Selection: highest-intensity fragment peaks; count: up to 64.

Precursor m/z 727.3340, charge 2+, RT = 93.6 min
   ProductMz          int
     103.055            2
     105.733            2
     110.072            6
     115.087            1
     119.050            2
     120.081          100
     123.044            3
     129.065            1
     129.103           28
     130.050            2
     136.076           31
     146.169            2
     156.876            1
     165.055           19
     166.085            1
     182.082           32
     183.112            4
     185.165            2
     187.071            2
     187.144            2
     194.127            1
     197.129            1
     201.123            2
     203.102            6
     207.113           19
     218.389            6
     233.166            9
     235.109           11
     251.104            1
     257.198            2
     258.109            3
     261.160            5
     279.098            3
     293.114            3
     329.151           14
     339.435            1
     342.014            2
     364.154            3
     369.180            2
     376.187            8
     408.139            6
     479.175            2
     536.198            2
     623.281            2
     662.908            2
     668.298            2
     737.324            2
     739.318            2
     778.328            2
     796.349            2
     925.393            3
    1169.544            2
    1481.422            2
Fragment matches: 120.081 -> Imm-F | 129.065 -> internal-AG | 136.076 -> Imm-Y | 182.082 -> y1 | 183.112 -> internal-IS-18 | 187.071 -> internal-GE | 201.123 -> internal-IS | 207.113 -> internal-SF-28 | 233.166 -> a2 | 235.109 -> internal-SF | 251.104 -> internal-DY-28 | 258.109 -> internal-EAG | 261.160 -> b2 | 279.098 -> internal-DY | 293.114 -> internal-YE | 329.151 -> y2 | 376.187 -> b3 | 408.139 -> internal-DYE | 479.175 -> internal-DYEA | 668.298 -> b5 | 739.318 -> b6 | 778.328 -> b7-18 | 796.349 -> b7 | 925.393 -> b8
Hits:
- FLDYEAGEISFY, 0.99
PTMs: none; Molecular formula: C70H92N12O22; Monoisotopic mass: 1452.6449 Da; Mass error: +5.9 ppm; Intensity explained: 71%; Bonds covered: 8 of 11; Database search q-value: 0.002; Species: Homo sapiens; Precursor neutral mass: 1452.653 Da

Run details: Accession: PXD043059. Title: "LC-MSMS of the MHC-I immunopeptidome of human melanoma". The biological material was derived from Homo sapiens. No enzymatic digestion preceded the measurement of these peptides. These spectra were measured on orbitrap.